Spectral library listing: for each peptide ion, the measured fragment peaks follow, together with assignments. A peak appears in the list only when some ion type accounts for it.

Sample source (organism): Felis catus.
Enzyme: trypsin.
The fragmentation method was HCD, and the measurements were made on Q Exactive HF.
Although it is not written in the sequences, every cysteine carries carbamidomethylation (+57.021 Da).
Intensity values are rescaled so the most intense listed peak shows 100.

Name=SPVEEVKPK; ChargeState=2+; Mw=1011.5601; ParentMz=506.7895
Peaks
72.082 68 "imm. V", 84.081 31 "imm. K-NH3", 102.055 10 "imm. E",
129.102 100 "y1-H2O", 130.087 9 "y1-NH3", 147.113 23 "y1",
157.097 75 "a2", 169.134 38 "PV-CO internal", 185.092 59 "b2",
197.128 21 "PV internal", 201.123 18 "VE-CO internal", 226.155 19 "y2-H2O",
228.171 18 "VK internal", 229.118 16 "VE internal", 244.165 48 "y2",
259.093 15 "EE internal", 266.150 9 "b3-H2O", 284.161 15 "b3",
358.161 34 "VEE internal", 372.262 15 "y3", 457.230 11 "VEEV internal",
463.271 28 "y8^2+", 471.330 10 "y4", 600.376 14 "y5",
729.414 44 "y6", 828.484 23 "y7"
Match confidence: 0.99